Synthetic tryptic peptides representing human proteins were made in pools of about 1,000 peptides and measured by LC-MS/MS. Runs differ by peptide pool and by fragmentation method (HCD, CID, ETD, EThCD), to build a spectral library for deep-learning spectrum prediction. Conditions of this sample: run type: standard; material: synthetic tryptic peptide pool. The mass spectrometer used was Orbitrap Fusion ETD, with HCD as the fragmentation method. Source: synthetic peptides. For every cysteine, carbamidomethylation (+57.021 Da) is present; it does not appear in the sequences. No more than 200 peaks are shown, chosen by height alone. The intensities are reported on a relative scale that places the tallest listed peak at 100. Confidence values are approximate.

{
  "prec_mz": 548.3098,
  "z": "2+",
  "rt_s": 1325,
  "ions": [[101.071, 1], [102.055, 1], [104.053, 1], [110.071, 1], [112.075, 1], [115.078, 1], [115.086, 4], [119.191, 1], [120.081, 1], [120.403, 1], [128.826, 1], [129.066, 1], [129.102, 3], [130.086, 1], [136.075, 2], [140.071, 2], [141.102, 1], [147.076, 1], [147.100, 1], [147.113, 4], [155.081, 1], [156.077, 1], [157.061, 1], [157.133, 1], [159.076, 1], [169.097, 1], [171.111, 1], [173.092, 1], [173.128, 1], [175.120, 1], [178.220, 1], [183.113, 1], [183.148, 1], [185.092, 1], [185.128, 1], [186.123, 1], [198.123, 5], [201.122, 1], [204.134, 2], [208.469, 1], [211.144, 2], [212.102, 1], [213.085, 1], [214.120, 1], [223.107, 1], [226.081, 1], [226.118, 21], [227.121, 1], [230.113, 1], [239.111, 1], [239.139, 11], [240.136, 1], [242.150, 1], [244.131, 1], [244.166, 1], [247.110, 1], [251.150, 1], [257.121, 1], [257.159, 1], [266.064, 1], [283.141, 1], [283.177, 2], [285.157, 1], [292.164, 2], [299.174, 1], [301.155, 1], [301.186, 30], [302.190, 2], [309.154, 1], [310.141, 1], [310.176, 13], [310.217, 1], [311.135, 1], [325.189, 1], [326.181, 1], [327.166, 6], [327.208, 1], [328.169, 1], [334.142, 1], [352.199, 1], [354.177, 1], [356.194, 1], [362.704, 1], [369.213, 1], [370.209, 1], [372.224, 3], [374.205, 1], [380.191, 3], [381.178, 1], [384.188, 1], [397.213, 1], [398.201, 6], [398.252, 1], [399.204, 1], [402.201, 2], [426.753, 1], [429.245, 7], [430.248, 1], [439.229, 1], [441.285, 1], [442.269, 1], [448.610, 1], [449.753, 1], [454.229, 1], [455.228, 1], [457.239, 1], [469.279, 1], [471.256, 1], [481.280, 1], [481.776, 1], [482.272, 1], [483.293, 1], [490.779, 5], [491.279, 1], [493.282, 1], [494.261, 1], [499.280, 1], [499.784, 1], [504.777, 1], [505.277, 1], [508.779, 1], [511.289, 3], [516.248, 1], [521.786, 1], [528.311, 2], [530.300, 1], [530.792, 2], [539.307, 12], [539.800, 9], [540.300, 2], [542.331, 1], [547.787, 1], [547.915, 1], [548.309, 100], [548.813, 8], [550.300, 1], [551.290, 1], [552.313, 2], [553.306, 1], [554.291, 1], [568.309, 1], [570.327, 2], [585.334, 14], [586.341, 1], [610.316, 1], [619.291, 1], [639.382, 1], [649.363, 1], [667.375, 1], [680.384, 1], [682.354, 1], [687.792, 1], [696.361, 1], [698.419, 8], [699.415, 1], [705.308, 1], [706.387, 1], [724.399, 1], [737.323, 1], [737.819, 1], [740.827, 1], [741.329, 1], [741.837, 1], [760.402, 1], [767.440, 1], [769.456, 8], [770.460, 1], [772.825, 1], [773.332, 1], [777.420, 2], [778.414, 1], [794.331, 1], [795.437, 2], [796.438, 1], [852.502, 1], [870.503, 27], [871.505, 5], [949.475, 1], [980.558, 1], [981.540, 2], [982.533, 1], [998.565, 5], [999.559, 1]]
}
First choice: PQTAIGVGAPGK
Conf.: 99%
PTMs: none
Error: -3.1 ppm
Share of listed intensity explained: 81%
Bonds covered: 11 of 11
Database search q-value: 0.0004
Neutral mass: 1094.605 Da
Peptide ends: one end was not made by the enzyme
Stretches of unproven order: none
Fragment assignments:
548.309 → precursor(2+)
301.186 → y3
870.503 → y10
226.118 → b2
585.334 → y7
539.307 → precursor-H2O(2+)
539.800 → precursor-NH3(2+)
548.813 → precursor(2+) M+1
769.456 → y9
698.419 → y8
429.245 → y5
398.201 → b4
327.166 → b3
871.505 → y10 M+1
198.123 → a2
490.779 → y11-H2O(2+)
998.565 → y11
147.113 → y1
129.102 → y1-H2O
380.191 → b4-H2O
511.289 → b5
372.224 → y4
540.300 → precursor-NH3(2+) M+1
981.540 → y11-NH3
795.437 → b9
528.311 → y6
777.420 → b9-H2O
283.177 → y3-H2O
204.134 → y2
302.190 → y3 M+1
586.341 → y7 M+1
483.293 → a5
770.460 → y9 M+1
699.415 → y8 M+1
309.154 → b3-H2O
283.141 → internal GAPG
999.559 → y11 M+1
724.399 → b8
130.086 → y1-NH3
230.113 → internal QT
778.414 → b9-H2O M+1
568.309 → b6
491.279 → y11-H2O(2+) M+1
667.375 → b7
141.102 → internal AP-CO
493.282 → b5-H2O
155.081 → internal PG
767.440 → a9
499.784 → y11(2+)
639.382 → a7
430.248 → y5 M+1
227.121 → b2 M+1
381.178 → b4-NH3
101.071 → imm. Q
980.558 → y11-H2O
157.133 → internal AI-CO
649.363 → b7-H2O
301.155 → internal QTA
169.097 → internal AP
310.141 → b3-NH3
494.261 → b5-NH3
550.300 → b6-H2O
706.387 → b8-H2O
173.092 → internal TA
399.204 → b4 M+1
327.208 → internal IGVG
370.209 → a4
186.123 → y2-H2O
129.066 → internal GA
982.533 → y11-NH3 M+1
212.102 → internal QT-H2O
328.169 → b3 M+1
285.157 → internal GVGA
426.753 → y10-H2O(2+)
185.128 → internal AI
796.438 → b9 M+1
242.150 → internal AIG
299.174 → a3
171.111 → internal IG
214.120 → internal GVG
325.189 → internal VGAP